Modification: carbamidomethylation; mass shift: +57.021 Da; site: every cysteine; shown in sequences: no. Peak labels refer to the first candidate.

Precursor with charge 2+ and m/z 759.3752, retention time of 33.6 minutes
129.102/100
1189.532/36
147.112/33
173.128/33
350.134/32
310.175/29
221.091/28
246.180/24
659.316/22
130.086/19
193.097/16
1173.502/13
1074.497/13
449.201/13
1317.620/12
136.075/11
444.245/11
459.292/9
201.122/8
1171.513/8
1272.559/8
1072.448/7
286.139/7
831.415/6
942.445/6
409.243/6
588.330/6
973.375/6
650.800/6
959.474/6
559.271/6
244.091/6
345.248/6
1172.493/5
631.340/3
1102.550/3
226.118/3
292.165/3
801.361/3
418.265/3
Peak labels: 129.102 -> y1-18, 1189.532 -> y10, 147.112 -> y1, 173.128 -> a2, 246.180 -> y2, 659.316 -> y11^2, 130.086 -> y1-17, 1173.502 -> b10, 1074.497 -> y9, 1317.620 -> y11, 444.245 -> b4, 459.292 -> y4, 201.122 -> b2, 1171.513 -> y10-18, 1272.559 -> b11, 831.415 -> y7, 942.445 -> y8-17, 588.330 -> y5, 650.800 -> y11-17^2, 959.474 -> y8, 559.271 -> b5, 244.091 -> DQ internal, 345.248 -> y3, 1172.493 -> y10-17, 801.361 -> b7
Peptide: SLKDDQNEENVVK - 0.99
Molecular formula: C62H104N18O26
Theoretical neutral mass: 1516.7369 Da
Error: -0.7 ppm
Matched intensity: 70%
Source protein: Receptor protein-tyrosine kinase (MEDL_34461, A0A8S3SJU0)
Residues: 987-999
Protein's organism: Mytilus edulis

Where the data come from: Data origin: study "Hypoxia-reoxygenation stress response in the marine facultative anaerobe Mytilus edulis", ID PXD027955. The sample is from Mytilus edulis. The sample: material: digestive gland mitochondria; extract: phosphoprotein enrichment; treatment: normoxic control. Proteins were cut into peptides with trypsin. Spectra from Q Exactive.